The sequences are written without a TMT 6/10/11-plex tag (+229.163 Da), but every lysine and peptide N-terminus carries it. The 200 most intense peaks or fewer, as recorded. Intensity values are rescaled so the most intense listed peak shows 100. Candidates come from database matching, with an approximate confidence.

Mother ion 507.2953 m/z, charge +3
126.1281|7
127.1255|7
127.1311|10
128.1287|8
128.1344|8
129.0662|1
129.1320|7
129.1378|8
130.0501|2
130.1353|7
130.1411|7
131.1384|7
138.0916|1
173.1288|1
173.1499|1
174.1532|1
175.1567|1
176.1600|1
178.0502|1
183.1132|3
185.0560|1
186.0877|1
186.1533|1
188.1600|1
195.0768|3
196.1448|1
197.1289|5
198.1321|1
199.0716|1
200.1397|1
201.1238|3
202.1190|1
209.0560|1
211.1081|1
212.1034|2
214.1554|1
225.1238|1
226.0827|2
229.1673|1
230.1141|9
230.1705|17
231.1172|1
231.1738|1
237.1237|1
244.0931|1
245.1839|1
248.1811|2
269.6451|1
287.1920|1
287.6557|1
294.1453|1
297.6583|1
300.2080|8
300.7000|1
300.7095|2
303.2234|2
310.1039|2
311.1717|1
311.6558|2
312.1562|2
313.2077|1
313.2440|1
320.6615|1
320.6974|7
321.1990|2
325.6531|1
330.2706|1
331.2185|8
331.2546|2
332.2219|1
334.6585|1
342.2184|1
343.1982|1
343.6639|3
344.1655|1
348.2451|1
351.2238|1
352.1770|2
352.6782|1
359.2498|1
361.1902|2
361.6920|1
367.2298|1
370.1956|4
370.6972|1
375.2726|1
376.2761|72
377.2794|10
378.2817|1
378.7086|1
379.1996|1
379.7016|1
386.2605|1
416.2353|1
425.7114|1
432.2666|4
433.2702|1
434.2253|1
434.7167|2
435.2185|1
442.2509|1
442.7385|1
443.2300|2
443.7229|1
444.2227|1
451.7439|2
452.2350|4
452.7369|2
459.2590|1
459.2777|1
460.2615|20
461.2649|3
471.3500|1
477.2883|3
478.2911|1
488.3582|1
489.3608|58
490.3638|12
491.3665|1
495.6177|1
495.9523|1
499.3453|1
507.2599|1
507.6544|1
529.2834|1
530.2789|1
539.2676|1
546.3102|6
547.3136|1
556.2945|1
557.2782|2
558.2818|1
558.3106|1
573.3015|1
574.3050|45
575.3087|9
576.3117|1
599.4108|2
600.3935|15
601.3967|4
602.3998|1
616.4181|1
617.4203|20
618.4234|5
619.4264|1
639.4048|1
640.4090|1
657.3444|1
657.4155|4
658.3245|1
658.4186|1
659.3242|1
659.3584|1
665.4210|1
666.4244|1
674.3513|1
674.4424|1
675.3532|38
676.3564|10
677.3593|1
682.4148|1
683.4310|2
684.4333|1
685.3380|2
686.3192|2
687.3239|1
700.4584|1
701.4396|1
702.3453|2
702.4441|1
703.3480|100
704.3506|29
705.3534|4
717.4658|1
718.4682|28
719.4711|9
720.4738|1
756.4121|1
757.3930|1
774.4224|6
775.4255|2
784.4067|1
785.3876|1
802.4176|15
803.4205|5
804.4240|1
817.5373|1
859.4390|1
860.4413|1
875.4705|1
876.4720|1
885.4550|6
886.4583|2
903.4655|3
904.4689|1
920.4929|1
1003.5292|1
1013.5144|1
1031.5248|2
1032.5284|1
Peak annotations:
376.28	y1 +K
489.36	y2 +L
245.18	y2++
617.42	y3 +Q
718.47	y4 +T
817.54	y5 +V
331.22	b1 +T
460.26	b2 +E
574.31	b3 +N
703.35	b4 +E
802.42	b5 +V
903.47	b6 +T
1031.52	b7 +Q
359.25	y1-NH3
471.35	y2-H2O
599.41	y3-H2O
600.39	y3-NH3
300.70	y3-NH3++
700.46	y4-H2O
701.44	y4-NH3
351.22	y4-NH3++
442.25	b2-H2O
556.29	b3-H2O
557.28	b3-NH3
685.34	b4-H2O
686.32	b4-NH3
784.41	b5-H2O
785.39	b5-NH3
885.46	b6-H2O
1013.51	b7-H2O
303.22	a1
432.27	a2
546.31	a3
675.35	a4
774.42	a5
875.47	a6
1003.53	a7
173.13	internal VT-CO
183.11	internal VT-H2O
201.12	internal VT
202.12	internal TQ-CO
212.10	internal TQ-H2O
226.08	internal EN-H2O
230.11	internal TQ
244.09	internal EN
343.20	internal TQL
230.17	cleaved tag
126.13	reporter
127.13	reporter
127.13	reporter
128.13	reporter
128.13	reporter
129.13	reporter
129.14	reporter
130.14	reporter
130.14	reporter
131.14	reporter
231.12	internal TQ M+1
231.17	cleaved tag M+1
332.22	b1 M+1
377.28	y1 M+1
378.28	y1 M+2
433.27	a2 M+1
461.26	b2 M+1
490.36	y2 M+1
491.37	y2 M+2
547.31	a3 M+1
558.28	b3-NH3 M+1
575.31	b3 M+1
576.31	b3 M+2
601.40	y3-NH3 M+1
602.40	y3-NH3 M+2
618.42	y3 M+1
619.43	y3 M+2
676.36	a4 M+1
677.36	a4 M+2
687.32	b4-NH3 M+1
702.44	y4-NH3 M+1
704.35	b4 M+1
705.35	b4 M+2
719.47	y4 M+1
720.47	y4 M+2
775.43	a5 M+1
803.42	b5 M+1
804.42	b5 M+2
876.47	a6 M+1
886.46	b6-H2O M+1
904.47	b6 M+1
1032.53	b7 M+1
Plausible peptides:
1) TENEVTQLK (99%)
Elemental formula: C60[13C]8H116N14[15N]2O22
Monoisotopic mass: 1518.8659 Da
Explained intensity: 85%
Backbone bonds with an ion: 8 of 8
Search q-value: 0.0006
Protein: LD44267p (Dmel\CG1105, Q9VI53)
Location: 65-73
Precursor neutral mass: 1518.864 Da

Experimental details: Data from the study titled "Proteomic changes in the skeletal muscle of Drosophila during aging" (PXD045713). The sample was obtained from Drosophila melanogaster. Recorded for this sample: run type: fraction series; strain: w1118; material: thorax (skeletal muscle), male; mixed conditions: age 1 week and 8 weeks; fraction: 7. The enzyme used for digestion was trypsin. Measured on Orbitrap Fusion (HCD).